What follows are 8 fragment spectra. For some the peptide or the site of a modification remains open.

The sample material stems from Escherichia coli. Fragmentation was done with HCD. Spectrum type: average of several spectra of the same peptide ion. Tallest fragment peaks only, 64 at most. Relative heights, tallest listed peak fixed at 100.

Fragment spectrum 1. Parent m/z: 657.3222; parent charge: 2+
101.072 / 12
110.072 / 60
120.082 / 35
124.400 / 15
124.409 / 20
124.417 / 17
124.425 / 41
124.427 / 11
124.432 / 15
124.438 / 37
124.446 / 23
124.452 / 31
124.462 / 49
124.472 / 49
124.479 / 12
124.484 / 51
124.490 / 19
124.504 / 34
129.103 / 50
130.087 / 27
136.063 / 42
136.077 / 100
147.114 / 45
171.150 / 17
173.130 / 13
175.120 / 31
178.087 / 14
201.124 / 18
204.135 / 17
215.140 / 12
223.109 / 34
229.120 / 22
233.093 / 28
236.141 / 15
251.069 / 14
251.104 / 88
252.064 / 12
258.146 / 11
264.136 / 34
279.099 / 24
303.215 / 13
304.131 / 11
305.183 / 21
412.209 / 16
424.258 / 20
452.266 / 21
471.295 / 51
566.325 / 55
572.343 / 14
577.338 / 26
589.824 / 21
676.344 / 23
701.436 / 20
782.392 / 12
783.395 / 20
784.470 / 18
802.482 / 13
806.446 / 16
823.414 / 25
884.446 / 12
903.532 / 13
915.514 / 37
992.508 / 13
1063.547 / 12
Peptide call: YSADASFTPVQK - very high
Peak labels:
101.072 / 12 immonium Q
110.072 / 60 ?
120.082 / 35 immonium F
124.400 / 15 ?
124.409 / 20 ?
124.417 / 17 ?
124.425 / 41 ?
124.427 / 11 ?
124.432 / 15 ?
124.438 / 37 ?
124.446 / 23 ?
124.452 / 31 ?
124.462 / 49 ?
124.472 / 49 ?
124.479 / 12 ?
124.484 / 51 ?
124.490 / 19 ?
124.504 / 34 ?
129.103 / 50 y1-H2O
130.087 / 27 y1-NH3
136.063 / 42 ?
136.077 / 100 immonium Y
147.114 / 45 y1
171.150 / 17 ?
173.130 / 13 ?
175.120 / 31 ?
178.087 / 14 ?
201.124 / 18 ?
204.135 / 17 ?
215.140 / 12 ?
223.109 / 34 a2
229.120 / 22 ?
233.093 / 28 b2-H2O
236.141 / 15 ?
251.069 / 14 ?
251.104 / 88 b2
252.064 / 12 ?
258.146 / 11 y2-NH3
264.136 / 34 ?
279.099 / 24 ?
303.215 / 13 ?
304.131 / 11 b3-H2O
305.183 / 21 ?
412.209 / 16 ?
424.258 / 20 ?
452.266 / 21 ?
471.295 / 51 y4
566.325 / 55 ?
572.343 / 14 y5
577.338 / 26 ?
589.824 / 21 ?
676.344 / 23 ?
701.436 / 20 ?
782.392 / 12 ?
783.395 / 20 ?
784.470 / 18 ?
802.482 / 13 ?
806.446 / 16 y7
823.414 / 25 ?
884.446 / 12 ?
903.532 / 13 ?
915.514 / 37 ?
992.508 / 13 y9
1063.547 / 12 y10

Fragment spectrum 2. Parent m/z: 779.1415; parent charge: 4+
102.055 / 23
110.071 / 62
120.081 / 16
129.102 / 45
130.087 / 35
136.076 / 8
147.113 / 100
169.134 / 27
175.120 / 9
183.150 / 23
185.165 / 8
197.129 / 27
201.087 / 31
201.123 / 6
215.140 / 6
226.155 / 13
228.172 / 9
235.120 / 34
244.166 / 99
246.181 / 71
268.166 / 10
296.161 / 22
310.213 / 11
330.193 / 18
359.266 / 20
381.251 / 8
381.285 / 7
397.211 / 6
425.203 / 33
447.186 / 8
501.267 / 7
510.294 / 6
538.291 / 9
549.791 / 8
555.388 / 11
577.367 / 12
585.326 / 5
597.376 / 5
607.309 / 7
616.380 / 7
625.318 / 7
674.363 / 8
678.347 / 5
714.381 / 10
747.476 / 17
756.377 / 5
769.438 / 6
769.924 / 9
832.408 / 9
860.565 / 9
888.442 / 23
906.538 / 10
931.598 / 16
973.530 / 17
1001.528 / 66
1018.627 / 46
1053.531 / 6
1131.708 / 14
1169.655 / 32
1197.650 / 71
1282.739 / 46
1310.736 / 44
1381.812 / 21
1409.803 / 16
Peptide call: HPLAVSSLEELANGTFLPAIGEIDELDPK and a potassium ion in place of a proton (+37.956 Da), position not fixed by the fragments - low
Peak labels:
102.055 / 23 immonium E
110.071 / 62 immonium H
120.081 / 16 immonium F
129.102 / 45 y1-H2O
130.087 / 35 y1-NH3
136.076 / 8 ?
147.113 / 100 y1
169.134 / 27 ?
175.120 / 9 ?
183.150 / 23 ?
185.165 / 8 ?
197.129 / 27 ?
201.087 / 31 ?
201.123 / 6 b4-H2O++
215.140 / 6 ?
226.155 / 13 y2-H2O
228.172 / 9 ?
235.120 / 34 b2
244.166 / 99 y2
246.181 / 71 ?
268.166 / 10 ?
296.161 / 22 ?
310.213 / 11 ?
330.193 / 18 b3-H2O
359.266 / 20 ?
381.251 / 8 PLAV internal
381.285 / 7 ?
397.211 / 6 ?
425.203 / 33 y7-H2O++
447.186 / 8 ?
501.267 / 7 ?
510.294 / 6 ?
538.291 / 9 ?
549.791 / 8 ?
555.388 / 11 ?
577.367 / 12 ?
585.326 / 5 ?
597.376 / 5 ?
607.309 / 7 ?
616.380 / 7 ?
625.318 / 7 ?
674.363 / 8 b7-H2O
678.347 / 5 ?
714.381 / 10 ?
747.476 / 17 ?
756.377 / 5 ?
769.438 / 6 ?
769.924 / 9 ?
832.408 / 9 ?
860.565 / 9 ?
888.442 / 23 ?
906.538 / 10 ?
931.598 / 16 ?
973.530 / 17 ?
1001.528 / 66 ?
1018.627 / 46 ?
1053.531 / 6 ?
1131.708 / 14 ?
1169.655 / 32 ?
1197.650 / 71 ?
1282.739 / 46 ?
1310.736 / 44 ?
1381.812 / 21 ?
1409.803 / 16 ?

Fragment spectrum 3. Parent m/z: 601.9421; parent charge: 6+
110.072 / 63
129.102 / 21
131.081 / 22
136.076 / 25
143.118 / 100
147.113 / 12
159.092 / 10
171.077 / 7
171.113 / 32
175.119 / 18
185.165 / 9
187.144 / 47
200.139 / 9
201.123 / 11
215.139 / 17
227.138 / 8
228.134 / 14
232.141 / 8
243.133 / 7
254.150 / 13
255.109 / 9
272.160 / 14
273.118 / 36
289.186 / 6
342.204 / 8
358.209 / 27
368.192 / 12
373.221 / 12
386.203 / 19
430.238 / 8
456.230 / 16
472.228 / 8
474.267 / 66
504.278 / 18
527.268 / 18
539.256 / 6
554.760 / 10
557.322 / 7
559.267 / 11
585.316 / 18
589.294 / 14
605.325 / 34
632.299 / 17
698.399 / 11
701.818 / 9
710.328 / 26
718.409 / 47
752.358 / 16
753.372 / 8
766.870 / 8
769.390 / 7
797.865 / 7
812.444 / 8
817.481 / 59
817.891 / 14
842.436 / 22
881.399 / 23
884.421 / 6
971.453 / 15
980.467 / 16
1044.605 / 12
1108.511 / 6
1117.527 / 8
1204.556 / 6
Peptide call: WREILNTDSMHYHGSNAGN[Deamidated]GGTVHSDEIASHGR - high
Peak labels:
110.072 / 63 immonium H
129.102 / 21 ?
131.081 / 22 ?
136.076 / 25 immonium Y
143.118 / 100 ?
147.113 / 12 ?
159.092 / 10 immonium W
171.077 / 7 ?
171.113 / 32 ?
175.119 / 18 y1
185.165 / 9 ?
187.144 / 47 ?
200.139 / 9 ?
201.123 / 11 ?
215.139 / 17 ?
227.138 / 8 ?
228.134 / 14 ?
232.141 / 8 y2
243.133 / 7 ?
254.150 / 13 IAS-H2O internal
255.109 / 9 SNA-H2O internal
272.160 / 14 IAS internal
273.118 / 36 SNA internal
289.186 / 6 ?
342.204 / 8 ?
358.209 / 27 ?
368.192 / 12 ?
373.221 / 12 ?
386.203 / 19 ?
430.238 / 8 ?
456.230 / 16 y4
472.228 / 8 b3
474.267 / 66 ?
504.278 / 18 ?
527.268 / 18 y5
539.256 / 6 ?
554.760 / 10 y10++
557.322 / 7 a4
559.267 / 11 ?
585.316 / 18 b4
589.294 / 14 ?
605.325 / 34 ?
632.299 / 17 ?
698.399 / 11 b5
701.818 / 9 ?
710.328 / 26 ?
718.409 / 47 ?
752.358 / 16 ?
753.372 / 8 ?
766.870 / 8 ?
769.390 / 7 y7
797.865 / 7 y16++
812.444 / 8 b6
817.481 / 59 ?
817.891 / 14 ?
842.436 / 22 ?
881.399 / 23 y18-H2O++
884.421 / 6 y8
971.453 / 15 y9
980.467 / 16 ?
1044.605 / 12 ?
1108.511 / 6 y10
1117.527 / 8 ?
1204.556 / 6 ?

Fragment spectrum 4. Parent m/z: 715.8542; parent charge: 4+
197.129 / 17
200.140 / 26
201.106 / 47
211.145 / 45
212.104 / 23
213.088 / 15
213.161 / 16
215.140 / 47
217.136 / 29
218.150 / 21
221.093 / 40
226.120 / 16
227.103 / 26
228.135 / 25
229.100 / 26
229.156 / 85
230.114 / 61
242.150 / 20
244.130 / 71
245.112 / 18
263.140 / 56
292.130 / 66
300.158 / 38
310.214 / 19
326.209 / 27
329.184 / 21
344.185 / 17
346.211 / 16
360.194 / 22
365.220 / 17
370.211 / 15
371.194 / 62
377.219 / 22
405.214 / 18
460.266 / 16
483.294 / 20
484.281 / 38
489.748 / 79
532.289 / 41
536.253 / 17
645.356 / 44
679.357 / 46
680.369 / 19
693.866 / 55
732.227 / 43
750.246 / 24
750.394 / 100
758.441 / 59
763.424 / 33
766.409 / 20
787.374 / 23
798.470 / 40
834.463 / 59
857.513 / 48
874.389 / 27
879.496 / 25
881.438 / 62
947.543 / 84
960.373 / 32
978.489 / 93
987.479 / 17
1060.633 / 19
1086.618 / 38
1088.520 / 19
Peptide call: YGALMQTISGVHYNFSLPMAFWQAK - high
Peak labels:
197.129 / 17 ?
200.140 / 26 y2-H2O
201.106 / 47 ?
211.145 / 45 ?
212.104 / 23 ?
213.088 / 15 ?
213.161 / 16 ?
215.140 / 47 ?
217.136 / 29 ?
218.150 / 21 y2
221.093 / 40 b2
226.120 / 16 SGV-H2O internal
227.103 / 26 ?
228.135 / 25 ?
229.100 / 26 ?
229.156 / 85 ?
230.114 / 61 ?
242.150 / 20 GAL internal
244.130 / 71 SGV internal
245.112 / 18 ?
263.140 / 56 ?
292.130 / 66 b3
300.158 / 38 ?
310.214 / 19 ?
326.209 / 27 ?
329.184 / 21 y3-NH3
344.185 / 17 ?
346.211 / 16 y3
360.194 / 22 ?
365.220 / 17 ?
370.211 / 15 ?
371.194 / 62 ?
377.219 / 22 a4
405.214 / 18 b4
460.266 / 16 ?
483.294 / 20 ?
484.281 / 38 ?
489.748 / 79 y8++
532.289 / 41 y4
536.253 / 17 b5
645.356 / 44 ?
679.357 / 46 y5
680.369 / 19 y5 13C
693.866 / 55 ?
732.227 / 43 ?
750.246 / 24 ?
750.394 / 100 y6
758.441 / 59 ?
763.424 / 33 ?
766.409 / 20 ?
787.374 / 23 ?
798.470 / 40 ?
834.463 / 59 ?
857.513 / 48 ?
874.389 / 27 ?
879.496 / 25 ?
881.438 / 62 y7
947.543 / 84 ?
960.373 / 32 ?
978.489 / 93 y8
987.479 / 17 ?
1060.633 / 19 ?
1086.618 / 38 ?
1088.520 / 19 ?

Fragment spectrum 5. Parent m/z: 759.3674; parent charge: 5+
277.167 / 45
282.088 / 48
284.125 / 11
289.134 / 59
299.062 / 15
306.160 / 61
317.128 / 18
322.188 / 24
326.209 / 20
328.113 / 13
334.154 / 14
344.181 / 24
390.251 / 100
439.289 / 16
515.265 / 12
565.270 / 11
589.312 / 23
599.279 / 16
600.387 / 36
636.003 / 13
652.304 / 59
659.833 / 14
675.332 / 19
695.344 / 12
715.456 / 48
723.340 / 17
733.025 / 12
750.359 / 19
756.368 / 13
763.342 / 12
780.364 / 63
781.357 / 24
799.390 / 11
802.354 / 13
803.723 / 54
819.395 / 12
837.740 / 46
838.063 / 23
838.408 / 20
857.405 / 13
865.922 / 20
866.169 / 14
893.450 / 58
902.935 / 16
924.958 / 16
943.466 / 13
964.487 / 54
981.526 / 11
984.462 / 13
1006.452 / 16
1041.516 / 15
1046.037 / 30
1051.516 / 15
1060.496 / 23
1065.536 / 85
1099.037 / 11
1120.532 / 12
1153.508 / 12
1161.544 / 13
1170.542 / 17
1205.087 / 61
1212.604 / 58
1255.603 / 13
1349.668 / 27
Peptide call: WFNADKGFGFITPDDGSKDVFVHFTAIQSNEFR - very high
Peak labels:
277.167 / 45 ?
282.088 / 48 ?
284.125 / 11 ?
289.134 / 59 ?
299.062 / 15 ?
306.160 / 61 a2
317.128 / 18 ?
322.188 / 24 y2
326.209 / 20 ?
328.113 / 13 PDD internal
334.154 / 14 b2
344.181 / 24 ?
390.251 / 100 ?
439.289 / 16 ?
515.265 / 12 ?
565.270 / 11 y4
589.312 / 23 ?
599.279 / 16 ?
600.387 / 36 ?
636.003 / 13 ?
652.304 / 59 y5
659.833 / 14 ?
675.332 / 19 y11++
695.344 / 12 ?
715.456 / 48 ?
723.340 / 17 ?
733.025 / 12 y19+++
750.359 / 19 ?
756.368 / 13 ?
763.342 / 12 y6-NH3
780.364 / 63 y6
781.357 / 24 y6 13C
799.390 / 11 ?
802.354 / 13 b7-NH3
803.723 / 54 y21+++
819.395 / 12 b7
837.740 / 46 ?
838.063 / 23 ?
838.408 / 20 ?
857.405 / 13 ?
865.922 / 20 ?
866.169 / 14 ?
893.450 / 58 y7
902.935 / 16 ?
924.958 / 16 ?
943.466 / 13 ?
964.487 / 54 y8
981.526 / 11 ?
984.462 / 13 ?
1006.452 / 16 b9-NH3
1041.516 / 15 y18++
1046.037 / 30 ?
1051.516 / 15 ?
1060.496 / 23 ?
1065.536 / 85 y9
1099.037 / 11 y19++
1120.532 / 12 ?
1153.508 / 12 b10-NH3
1161.544 / 13 ?
1170.542 / 17 b10
1205.087 / 61 y21++
1212.604 / 58 y10
1255.603 / 13 y22++
1349.668 / 27 y11

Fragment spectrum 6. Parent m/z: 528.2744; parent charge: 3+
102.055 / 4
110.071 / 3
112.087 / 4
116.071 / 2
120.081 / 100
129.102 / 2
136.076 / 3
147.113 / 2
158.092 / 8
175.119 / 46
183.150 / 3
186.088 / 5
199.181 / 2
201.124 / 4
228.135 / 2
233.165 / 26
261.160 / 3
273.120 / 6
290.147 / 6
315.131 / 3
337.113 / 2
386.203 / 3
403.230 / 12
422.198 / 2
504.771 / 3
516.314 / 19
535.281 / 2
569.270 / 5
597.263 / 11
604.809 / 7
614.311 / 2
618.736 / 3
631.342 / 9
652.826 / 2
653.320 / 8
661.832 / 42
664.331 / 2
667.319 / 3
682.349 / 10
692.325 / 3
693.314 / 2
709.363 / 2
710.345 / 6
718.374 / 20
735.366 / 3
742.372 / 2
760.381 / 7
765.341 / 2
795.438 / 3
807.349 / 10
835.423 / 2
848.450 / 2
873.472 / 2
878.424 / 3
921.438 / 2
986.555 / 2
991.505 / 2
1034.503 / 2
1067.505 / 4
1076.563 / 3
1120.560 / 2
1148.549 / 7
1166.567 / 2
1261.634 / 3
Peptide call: FLNAEIIEDILDR, carrying a sodium ion in place of a proton (+21.982 Da) at an undetermined site - very high
Peak labels:
102.055 / 4 immonium E
110.071 / 3 ?
112.087 / 4 immonium R-NH3
116.071 / 2 ?
120.081 / 100 immonium F
129.102 / 2 ?
136.076 / 3 ?
147.113 / 2 ?
158.092 / 8 y1-NH3
175.119 / 46 y1
183.150 / 3 ?
186.088 / 5 NA internal
199.181 / 2 ?
201.124 / 4 ?
228.135 / 2 LN internal
233.165 / 26 a2
261.160 / 3 b2
273.120 / 6 y2-NH3
290.147 / 6 y2
315.131 / 3 ?
337.113 / 2 NAE[Cation:Na] internal
386.203 / 3 y3-NH3
403.230 / 12 y3
422.198 / 2 ?
504.771 / 3 ?
516.314 / 19 y4
535.281 / 2 ?
569.270 / 5 a5
597.263 / 11 b5
604.809 / 7 y10++
614.311 / 2 y5-NH3
618.736 / 3 ?
631.342 / 9 y5
652.826 / 2 y11-H2O++
653.320 / 8 y11-NH3++
661.832 / 42 y11++
664.331 / 2 ?
667.319 / 3 ?
682.349 / 10 a6
692.325 / 3 ?
693.314 / 2 b6-NH3
709.363 / 2 y12-H2O++
710.345 / 6 b6
718.374 / 20 y12++
735.366 / 3 ?
742.372 / 2 y6-H2O
760.381 / 7 y6
765.341 / 2 ?
795.438 / 3 ?
807.349 / 10 ?
835.423 / 2 ?
848.450 / 2 ?
873.472 / 2 y7
878.424 / 3 ?
921.438 / 2 ?
986.555 / 2 y8
991.505 / 2 ?
1034.503 / 2 ?
1067.505 / 4 b9
1076.563 / 3 ?
1120.560 / 2 y9-NH3
1148.549 / 7 ?
1166.567 / 2 ?
1261.634 / 3 ?

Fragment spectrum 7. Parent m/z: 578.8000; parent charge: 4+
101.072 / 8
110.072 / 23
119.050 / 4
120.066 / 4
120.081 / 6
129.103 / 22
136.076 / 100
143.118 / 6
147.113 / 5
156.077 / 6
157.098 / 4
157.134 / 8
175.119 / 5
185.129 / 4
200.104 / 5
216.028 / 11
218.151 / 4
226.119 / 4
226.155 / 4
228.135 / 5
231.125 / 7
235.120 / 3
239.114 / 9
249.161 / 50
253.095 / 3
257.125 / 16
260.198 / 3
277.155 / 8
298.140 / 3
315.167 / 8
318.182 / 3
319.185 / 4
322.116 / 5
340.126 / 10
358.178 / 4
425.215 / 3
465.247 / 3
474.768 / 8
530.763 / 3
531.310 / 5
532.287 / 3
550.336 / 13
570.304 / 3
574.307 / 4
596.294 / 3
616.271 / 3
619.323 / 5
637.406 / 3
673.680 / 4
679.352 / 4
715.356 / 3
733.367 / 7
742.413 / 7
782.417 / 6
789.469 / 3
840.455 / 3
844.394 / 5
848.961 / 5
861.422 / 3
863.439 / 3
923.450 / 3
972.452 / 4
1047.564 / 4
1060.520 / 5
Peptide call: YLSDHPKLQGIAQQNSFKHT - very high
Peak labels:
101.072 / 8 immonium Q
110.072 / 23 immonium H
119.050 / 4 ?
120.066 / 4 y1
120.081 / 6 immonium F
129.103 / 22 ?
136.076 / 100 immonium Y
143.118 / 6 ?
147.113 / 5 ?
156.077 / 6 ?
157.098 / 4 ?
157.134 / 8 IA-CO internal
175.119 / 5 ?
185.129 / 4 IA internal
200.104 / 5 AQ internal
216.028 / 11 ?
218.151 / 4 ?
226.119 / 4 ?
226.155 / 4 PK internal
228.135 / 5 ?
231.125 / 7 ?
235.120 / 3 HP internal
239.114 / 9 y2-H2O
249.161 / 50 a2
253.095 / 3 DH internal
257.125 / 16 y2
260.198 / 3 ?
277.155 / 8 b2
298.140 / 3 ?
315.167 / 8 ?
318.182 / 3 ?
319.185 / 4 ?
322.116 / 5 SDH-H2O internal
340.126 / 10 SDH internal
358.178 / 4 y6-H2O++
425.215 / 3 ?
465.247 / 3 ?
474.768 / 8 ?
530.763 / 3 y9++
531.310 / 5 ?
532.287 / 3 y4
550.336 / 13 ?
570.304 / 3 b10++
574.307 / 4 parent-H2O++++
596.294 / 3 ?
616.271 / 3 b5
619.323 / 5 y5
637.406 / 3 PKLQGI internal
673.680 / 4 ?
679.352 / 4 y18+++
715.356 / 3 y6-H2O
733.367 / 7 y6
742.413 / 7 ?
782.417 / 6 ?
789.469 / 3 ?
840.455 / 3 y15-NH3++
844.394 / 5 y7-NH3
848.961 / 5 y15++
861.422 / 3 y7
863.439 / 3 ?
923.450 / 3 ?
972.452 / 4 y8-NH3
1047.564 / 4 ?
1060.520 / 5 y9

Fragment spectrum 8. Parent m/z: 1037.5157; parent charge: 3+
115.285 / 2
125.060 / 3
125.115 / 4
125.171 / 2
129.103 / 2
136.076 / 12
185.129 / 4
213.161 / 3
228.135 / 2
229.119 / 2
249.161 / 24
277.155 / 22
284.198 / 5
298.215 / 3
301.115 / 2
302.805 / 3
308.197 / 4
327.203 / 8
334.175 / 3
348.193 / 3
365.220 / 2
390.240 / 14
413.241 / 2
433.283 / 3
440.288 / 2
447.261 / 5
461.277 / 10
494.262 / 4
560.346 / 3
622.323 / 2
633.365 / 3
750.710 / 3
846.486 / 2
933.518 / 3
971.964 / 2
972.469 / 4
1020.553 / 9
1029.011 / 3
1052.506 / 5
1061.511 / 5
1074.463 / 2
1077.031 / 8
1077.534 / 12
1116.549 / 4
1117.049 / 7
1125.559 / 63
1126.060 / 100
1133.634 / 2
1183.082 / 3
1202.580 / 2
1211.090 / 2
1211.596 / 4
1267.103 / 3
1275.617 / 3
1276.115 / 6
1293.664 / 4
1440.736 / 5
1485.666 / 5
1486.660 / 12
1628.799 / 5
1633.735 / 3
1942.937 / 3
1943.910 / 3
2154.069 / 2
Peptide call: YILAVEGN[Deamidated]PPLGEQGMFC[Carbamidomethyl]ISSGRPFIEK - moderate or YILAVEGNPPLGEQ[Deamidated]GMFC[Carbamidomethyl]ISSGRPFIEK - very low
Peak labels (top candidate):
115.285 / 2 ?
125.060 / 3 ?
125.115 / 4 ?
125.171 / 2 ?
129.103 / 2 y1-H2O
136.076 / 12 immonium Y
185.129 / 4 LA internal
213.161 / 3 ?
228.135 / 2 ?
229.119 / 2 VE internal
249.161 / 24 a2
277.155 / 22 b2
284.198 / 5 LAV internal
298.215 / 3 ILA internal
301.115 / 2 ?
302.805 / 3 ?
308.197 / 4 PPL internal
327.203 / 8 ?
334.175 / 3 ?
348.193 / 3 ?
365.220 / 2 PPLG internal
390.240 / 14 b3
413.241 / 2 LAVE internal
433.283 / 3 a4
440.288 / 2 ?
447.261 / 5 ?
461.277 / 10 b4
494.262 / 4 PPLGE internal
560.346 / 3 b5
622.323 / 2 PPLGEQ internal
633.365 / 3 y5
750.710 / 3 ?
846.486 / 2 y7
933.518 / 3 y8
971.964 / 2 y17++
972.469 / 4 y17++ 13C
1020.553 / 9 y9
1029.011 / 3 ?
1052.506 / 5 ?
1061.511 / 5 ?
1074.463 / 2 ?
1077.031 / 8 y19++
1077.534 / 12 y19++ 13C
1116.549 / 4 y20-H2O++
1117.049 / 7 y20-NH3++
1125.559 / 63 y20++
1126.060 / 100 y20++ 13C
1133.634 / 2 y10
1183.082 / 3 y21++
1202.580 / 2 y22-H2O++
1211.090 / 2 ?
1211.596 / 4 ?
1267.103 / 3 y23-H2O++
1275.617 / 3 ?
1276.115 / 6 y23++
1293.664 / 4 y11
1440.736 / 5 y12
1485.666 / 5 ?
1486.660 / 12 ?
1628.799 / 5 y14
1633.735 / 3 ?
1942.937 / 3 y17
1943.910 / 3 y17 13C
2154.069 / 2 ?